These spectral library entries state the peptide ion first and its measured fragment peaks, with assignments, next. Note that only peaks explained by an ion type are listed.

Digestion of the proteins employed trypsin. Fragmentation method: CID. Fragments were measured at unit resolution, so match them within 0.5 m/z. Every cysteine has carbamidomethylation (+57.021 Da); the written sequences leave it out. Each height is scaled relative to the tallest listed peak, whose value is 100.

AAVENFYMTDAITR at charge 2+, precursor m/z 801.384
276.1 16 y2
460.2 16 y4
575.3 39 y5
576.3 11 y5 M+1
615.3 33 b6-NH3
676.3 47 y6
677.3 23 y6 M+1
730.5 28 y12^2
778.3 28 b7-NH3
779.4 14 b7-NH3 M+1
792.5 67 prec-H2O^2
807.4 26 y7
909.4 24 b8-NH3
910.6 11 b8-NH3 M+1
970.4 100 y8
971.4 33 y8 M+1
1010.4 13 b9-NH3
1117.5 32 y9
1118.5 19 y9 M+1
1142.5 12 b10
1213.5 17 b11 or y10-H2O
1231.5 43 y10
1232.5 14 y10 M+1
1326.5 28 b12
1327.6 12 b12 M+1
Estimated confidence: 99%